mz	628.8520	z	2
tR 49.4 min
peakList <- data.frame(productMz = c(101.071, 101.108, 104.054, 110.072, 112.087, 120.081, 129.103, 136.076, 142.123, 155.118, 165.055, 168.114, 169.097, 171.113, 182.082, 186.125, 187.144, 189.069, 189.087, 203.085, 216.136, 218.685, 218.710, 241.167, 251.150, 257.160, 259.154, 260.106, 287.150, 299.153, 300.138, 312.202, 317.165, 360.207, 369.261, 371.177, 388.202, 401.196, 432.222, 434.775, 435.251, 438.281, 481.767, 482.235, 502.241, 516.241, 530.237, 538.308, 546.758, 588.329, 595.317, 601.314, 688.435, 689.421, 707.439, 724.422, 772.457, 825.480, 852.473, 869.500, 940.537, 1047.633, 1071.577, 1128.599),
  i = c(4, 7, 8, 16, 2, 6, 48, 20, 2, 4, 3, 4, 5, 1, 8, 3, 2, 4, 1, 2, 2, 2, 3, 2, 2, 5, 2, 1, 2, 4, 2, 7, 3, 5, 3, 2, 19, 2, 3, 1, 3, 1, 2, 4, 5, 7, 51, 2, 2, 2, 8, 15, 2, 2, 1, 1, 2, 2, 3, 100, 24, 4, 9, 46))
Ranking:
1. KGMAPALRHLY: 99%
Mods: none
Formula: C57H93N17O13S
Calculated mass: 1255.6859 Da
Intensity explained: 60%
Bond coverage: 9 of 10
Taxon: Homo sapiens
Order not fixed by the main ion series: A6-L7
Fragment matches: y7 = 869.500 | y10 = 1128.599 | y8 = 940.537 | imm Y = 136.076 | b4 = 388.202 | imm H = 110.072 | y9 = 1071.577 | imm M = 104.054 | y1 = 182.082 | a1 = 101.108 | a4 = 360.207 | b2-17 = 169.097 | b2-18 = 168.114 | b3-18 = 299.153 | GM internal = 189.069 | y3 = 432.222 | b2 = 186.125 | b3 = 317.165 | y7-17 = 852.473 | y7(2+) = 435.251 | y6 = 772.457 | y4 = 588.329 | HL internal = 251.150 | b3-17 = 300.138 | imm R-17 = 112.087 | b9(2+) = 481.767 | b4-17 = 371.177 | b8 = 825.480 | MA internal = 203.085 | b10(2+) = 538.308 | PALR internal = 438.281 | GMA internal = 260.106

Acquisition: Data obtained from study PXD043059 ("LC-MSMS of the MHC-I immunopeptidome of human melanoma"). The sample was taken from Homo sapiens. Digestion enzyme: none used. Measurements were performed with orbitrap as the instrument.